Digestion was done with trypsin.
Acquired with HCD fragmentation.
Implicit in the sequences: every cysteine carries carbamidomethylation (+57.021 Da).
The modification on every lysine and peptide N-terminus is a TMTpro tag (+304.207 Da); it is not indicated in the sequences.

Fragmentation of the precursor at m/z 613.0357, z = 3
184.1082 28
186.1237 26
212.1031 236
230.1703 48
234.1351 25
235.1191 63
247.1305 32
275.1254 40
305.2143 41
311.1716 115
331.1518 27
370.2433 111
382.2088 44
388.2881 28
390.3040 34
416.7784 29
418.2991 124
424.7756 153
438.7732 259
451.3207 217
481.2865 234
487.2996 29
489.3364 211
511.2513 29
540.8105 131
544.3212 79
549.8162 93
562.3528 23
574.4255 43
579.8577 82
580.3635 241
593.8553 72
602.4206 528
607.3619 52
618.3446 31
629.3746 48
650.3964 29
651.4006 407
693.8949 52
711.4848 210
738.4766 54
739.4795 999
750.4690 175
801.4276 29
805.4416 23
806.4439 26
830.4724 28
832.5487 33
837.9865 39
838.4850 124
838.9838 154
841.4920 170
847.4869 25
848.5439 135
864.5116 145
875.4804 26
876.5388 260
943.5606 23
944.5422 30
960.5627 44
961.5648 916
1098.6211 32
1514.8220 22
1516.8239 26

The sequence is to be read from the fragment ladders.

Converting the precursor at m/z 613.0357 (3+) to neutral mass gives 1836.085 Da.

With water plus a proton (19.018) as the starting point, the y ladder from the C-terminus reads:
y1 451.3207: +432.3029 = K(+304.21)
y2 580.3635: +129.0428 = E
y3 651.4006: +71.0371 = A
y4 750.4690: +99.0684 = V
y5 864.5116: +114.0426 = N
y6 961.5648: +97.0532 = P
y7 1098.6211: +137.0563 = H
How far from the last y ion to MH+? 738.47 = a gap, left open

The b-ion series, read from the N-terminus, with a start of 1.007 (one proton):
b1 418.2991: +417.2918 = L/I with the terminal +304.21
b2 489.3364: +71.0373 = A
b3 602.4206: +113.0842 = L/I
b4 739.4795: +137.0589 = H
b5 876.5388: +137.0593 = H

Match = IAIHHPNVAEK, mass (calc.) = 1836.087 Da. Telling L from I takes more than these masses.

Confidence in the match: 99%
Assignments: [(739.4795, "b4+"), (961.5648, "y6+"), (602.4206, "b3+"), (651.4006, "y3+"), (876.5388, "b5+"), (438.7732, "b5++"), (580.3635, "y2+"), (212.1031, "int(PN)"), (481.2865, "y6++"), (451.3207, "y1+"), (489.3364, "b2+"), (711.4848, "a4+"), (750.4690, "y4+"), (864.5116, "y5+"), (848.5439, "a5+"), (540.8105, "y7-H2O++"), (418.2991, "b1+"), (311.1716, "int(PNV)"), (370.2433, "b4++"), (549.8162, "y7++"), (544.3212, "b7++"), (593.8553, "b8++"), (235.1191, "int(HP)"), (607.3619, "parent-NH3+++"), (693.8949, "b10++"), (629.3746, "b9++"), (382.2088, "int(PNVA)"), (574.4255, "a3+"), (305.2143, "intact tag"), (275.1254, "int(HH)"), (390.3040, "a1+"), (1098.6211, "y7+"), (247.1305, "int(HH-CO)"), (618.3446, "y8++"), (944.5422, "y6-NH3+"), (511.2513, "int(PNVAE)"), (487.2996, "b6++"), (184.1082, "int(PN-CO)"), (847.4869, "y5-NH3+"), (943.5606, "y6-H2O+"), (562.3528, "y2-H2O+")]